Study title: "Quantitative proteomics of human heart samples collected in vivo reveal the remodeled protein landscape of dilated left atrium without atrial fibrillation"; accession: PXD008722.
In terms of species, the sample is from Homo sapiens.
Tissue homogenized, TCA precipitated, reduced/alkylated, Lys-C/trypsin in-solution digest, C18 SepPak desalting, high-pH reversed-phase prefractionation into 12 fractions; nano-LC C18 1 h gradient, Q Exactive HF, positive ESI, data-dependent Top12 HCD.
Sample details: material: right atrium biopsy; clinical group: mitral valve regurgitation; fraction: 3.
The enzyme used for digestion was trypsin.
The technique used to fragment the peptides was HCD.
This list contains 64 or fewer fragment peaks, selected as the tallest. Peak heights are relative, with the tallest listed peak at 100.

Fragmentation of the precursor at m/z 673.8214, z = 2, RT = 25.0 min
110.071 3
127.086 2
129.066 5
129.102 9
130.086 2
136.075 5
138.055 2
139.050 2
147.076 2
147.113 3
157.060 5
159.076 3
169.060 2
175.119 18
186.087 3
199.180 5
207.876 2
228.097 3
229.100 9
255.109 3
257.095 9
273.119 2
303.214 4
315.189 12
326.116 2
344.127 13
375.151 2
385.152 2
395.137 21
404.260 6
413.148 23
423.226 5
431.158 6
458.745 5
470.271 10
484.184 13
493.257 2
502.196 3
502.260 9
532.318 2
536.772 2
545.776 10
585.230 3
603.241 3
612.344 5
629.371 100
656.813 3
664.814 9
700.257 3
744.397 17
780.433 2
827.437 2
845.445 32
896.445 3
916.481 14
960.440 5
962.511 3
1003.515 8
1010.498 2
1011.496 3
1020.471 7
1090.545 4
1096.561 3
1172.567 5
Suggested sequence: C[Pyro-carbamidomethyl]LSSATDPQTKR (0.75); or another sequence or form (0.25)
Observed mass: 1345.628 Da
Peak labels: 159.076 is int SA; 175.119 is y1; 229.100 is a2; 257.095 is b2; 303.214 is y2; 326.116 is b3-18; 344.127 is b3; 375.151 is int SATD; 404.260 is y3; 413.148 is b4-18; 423.226 is y7(2+); 431.158 is b4; 458.745 is y8(2+); 484.184 is b5-18; 493.257 is y9-18(2+); 502.196 is b5; 502.260 is y9(2+); 532.318 is y4; 536.772 is y10-18(2+); 545.776 is y10(2+); 585.230 is b6-18; 603.241 is b6; 612.344 is y5-17; 629.371 is y5; 664.814 is precursor-18(2+); 700.257 is b7-18; 744.397 is y6; 827.437 is y7-18; 845.445 is y7; 916.481 is y8; 1003.515 is y9; 1090.545 is y10